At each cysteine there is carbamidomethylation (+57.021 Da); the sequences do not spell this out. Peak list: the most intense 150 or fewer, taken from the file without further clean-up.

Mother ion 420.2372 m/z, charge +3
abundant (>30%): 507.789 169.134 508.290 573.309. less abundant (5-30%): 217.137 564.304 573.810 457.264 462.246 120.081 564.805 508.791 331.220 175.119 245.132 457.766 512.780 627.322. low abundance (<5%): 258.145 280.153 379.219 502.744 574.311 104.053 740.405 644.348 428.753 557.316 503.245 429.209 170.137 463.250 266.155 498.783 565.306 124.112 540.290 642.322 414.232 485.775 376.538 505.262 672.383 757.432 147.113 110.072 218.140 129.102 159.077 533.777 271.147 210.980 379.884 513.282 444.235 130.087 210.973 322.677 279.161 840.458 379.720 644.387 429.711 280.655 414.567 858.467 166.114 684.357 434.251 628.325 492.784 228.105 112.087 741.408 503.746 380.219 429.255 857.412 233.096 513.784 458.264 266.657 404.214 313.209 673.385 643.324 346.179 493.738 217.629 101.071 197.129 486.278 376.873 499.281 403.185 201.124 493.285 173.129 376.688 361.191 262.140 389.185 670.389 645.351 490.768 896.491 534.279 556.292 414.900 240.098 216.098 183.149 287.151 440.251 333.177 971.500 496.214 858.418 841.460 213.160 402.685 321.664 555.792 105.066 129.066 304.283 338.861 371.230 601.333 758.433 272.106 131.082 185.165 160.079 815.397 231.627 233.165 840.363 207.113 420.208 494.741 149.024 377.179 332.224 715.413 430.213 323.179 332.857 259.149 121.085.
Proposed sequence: LMTGVISPERR (99%)
Mods: none
Share of listed intensity explained: 68%
Organism: Homo sapiens
Fragment annotation: 175.12 y1 | 331.22 y2 | 166.11 y2^2+ | 557.32 y4 | 279.16 y4^2+ | 644.35 y5 | 322.68 y5^2+ | 757.43 y6 | 379.22 y6^2+ | 428.75 y7^2+ | 457.26 y8^2+ | 507.79 y9^2+ | 338.86 y9^3+ | 573.31 y10^2+ | 245.13 b2 | 346.18 b3 | 313.21 y2-18 | 540.29 y4-17 | 627.32 y5-17 | 740.41 y6-17 | 896.49 y8-17 | 498.78 y9-18^2+ | 564.30 y10-18^2+ | 217.14 a2 | 414.23 precursor-18^3+ | 131.08 int(TG-28) | 159.08 int(TG) | 173.13 int(IS-28) | 185.17 int(VI-28) | 201.12 int(IS) | 213.16 int(VI) | 233.10 int(MT) | 258.15 int(TGV) | 371.23 int(TGVI) | 389.19 int(MTGV) | 104.05 imm M | 112.09 imm R-17 | 160.08 int(TG) iso1 | 218.14 a2 iso1 | 259.15 int(TGV) iso1 | 323.18 y5^2+ iso1 | 332.22 y2 iso1 | 379.72 y6^2+ iso1 | 380.22 y6^2+ iso2 | 414.57 precursor-18^3+ iso1 | 414.90 precursor-18^3+ iso2 | 429.26 y7^2+ iso1 | 457.77 y8^2+ iso1 | 458.26 y8^2+ iso2 | 499.28 y9-18^2+ iso1 | 508.29 y9^2+ iso1 | 508.79 y9^2+ iso2 | 564.81 y10-18^2+ iso1 | 565.31 y10-18^2+ iso2 | 573.81 y10^2+ iso1 | 574.31 y10^2+ iso2 | 628.33 y5-17 iso1 | 645.35 y5 iso1 | 741.41 y6-17 iso1 | 758.43 y6 iso1

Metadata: The sample comes from Homo sapiens. Experimental condition: strain: U2OS; material: cells; method: Q Exactive HF; fraction: F6. The protease here was trypsin. Ions fragmented via HCD.